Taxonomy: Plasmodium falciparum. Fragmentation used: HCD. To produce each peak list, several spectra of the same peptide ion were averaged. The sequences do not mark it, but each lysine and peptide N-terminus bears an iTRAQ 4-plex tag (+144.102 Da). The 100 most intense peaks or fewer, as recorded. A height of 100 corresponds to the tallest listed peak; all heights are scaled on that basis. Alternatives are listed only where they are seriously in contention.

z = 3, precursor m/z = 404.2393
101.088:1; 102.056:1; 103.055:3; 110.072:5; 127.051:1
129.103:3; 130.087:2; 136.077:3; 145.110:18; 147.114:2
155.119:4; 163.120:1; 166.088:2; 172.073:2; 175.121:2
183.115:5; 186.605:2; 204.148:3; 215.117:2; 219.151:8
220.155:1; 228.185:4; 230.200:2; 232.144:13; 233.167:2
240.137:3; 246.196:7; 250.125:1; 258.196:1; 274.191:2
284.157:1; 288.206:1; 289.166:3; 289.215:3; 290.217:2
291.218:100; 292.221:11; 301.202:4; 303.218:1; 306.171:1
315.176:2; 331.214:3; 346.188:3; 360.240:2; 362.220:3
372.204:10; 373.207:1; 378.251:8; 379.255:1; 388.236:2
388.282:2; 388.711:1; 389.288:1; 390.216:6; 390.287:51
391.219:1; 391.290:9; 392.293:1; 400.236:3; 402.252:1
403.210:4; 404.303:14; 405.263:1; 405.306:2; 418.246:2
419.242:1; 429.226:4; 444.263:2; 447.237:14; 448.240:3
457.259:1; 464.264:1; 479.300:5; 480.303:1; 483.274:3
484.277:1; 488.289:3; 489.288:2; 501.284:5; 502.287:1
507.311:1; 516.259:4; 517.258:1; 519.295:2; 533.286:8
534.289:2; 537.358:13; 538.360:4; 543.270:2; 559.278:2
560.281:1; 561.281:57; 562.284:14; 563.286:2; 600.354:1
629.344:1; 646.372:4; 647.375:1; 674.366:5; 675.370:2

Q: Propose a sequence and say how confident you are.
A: SGTGNIFVK - near certain

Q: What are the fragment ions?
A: 145.110 cleaved tag, 172.073 internal-GN, 204.148 a1, 232.144 b1, 274.191 y1-NH3, 289.166 b2, 291.218 y1, 292.221 y1 isotope, 362.220 a3, 372.204 b3-H2O, 373.207 b3-H2O isotope, 390.216 b3, 390.287 y2, 391.219 b3 isotope, 391.290 y2 isotope, 392.293 y2 2nd isotope, 419.242 a4, 429.226 b4-H2O, 447.237 b4, 448.240 b4 isotope, 533.286 a5, 534.289 a5 isotope, 537.358 y3, 538.360 y3 isotope, 543.270 b5-H2O, 561.281 b5, 562.284 b5 isotope, 563.286 b5 2nd isotope, 646.372 a6, 647.375 a6 isotope, 674.366 b6, 675.370 b6 isotope

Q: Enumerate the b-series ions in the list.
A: b1, b2, b3, b4, b5 and b6.

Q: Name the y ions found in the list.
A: y1, y2 and y3.